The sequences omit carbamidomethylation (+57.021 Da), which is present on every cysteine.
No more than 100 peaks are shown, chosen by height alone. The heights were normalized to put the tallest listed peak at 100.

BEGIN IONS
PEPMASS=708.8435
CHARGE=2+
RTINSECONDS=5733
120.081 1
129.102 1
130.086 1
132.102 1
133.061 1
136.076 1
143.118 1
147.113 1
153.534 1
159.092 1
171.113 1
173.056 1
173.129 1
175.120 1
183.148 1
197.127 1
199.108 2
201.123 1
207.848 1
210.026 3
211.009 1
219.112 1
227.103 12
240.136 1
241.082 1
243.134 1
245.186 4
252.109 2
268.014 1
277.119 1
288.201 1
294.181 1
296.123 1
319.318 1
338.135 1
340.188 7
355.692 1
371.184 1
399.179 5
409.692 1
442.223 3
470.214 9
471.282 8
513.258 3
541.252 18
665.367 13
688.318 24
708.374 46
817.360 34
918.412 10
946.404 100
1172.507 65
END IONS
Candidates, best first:
- GGHFAAFEEPELL (99%)
Mass error: +0.2 ppm | Intensity explained: 80% | Backbone bonds with an ion: 9 of 12 | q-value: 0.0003 | Measured neutral mass: 1415.672 Da | Cleavage: one end was not made by the enzyme | Stretches of unproven order: G1-H3, P10-E11
Peaks accounted for: 132.10 (y1), 245.19 (y2), 471.28 (y4), 252.11 (b3), 399.18 (b4), 470.21 (b5), 541.25 (b6), 688.32 (b7), 817.36 (b8), 946.40 (b9), 1172.51 (b11), 371.18 (a4), 513.26 (a6), 918.41 (a9), 199.11 (int. EP-CO), 219.11 (int. FA), 227.10 (int. EP), 243.13 (int. EL), 277.12 (int. FE), 340.19 (int. PEL), 120.08 (imm(F))

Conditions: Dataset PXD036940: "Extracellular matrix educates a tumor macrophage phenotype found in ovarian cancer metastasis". Sampled organism(s): Homo sapiens. Recorded for this sample: clinical group: ovarian cancer metastasis; extract: ECM enrichment, urea solubilization, trypsin digest. The proteins were cleaved with trypsin. Mass spectrometer used: Q Exactive.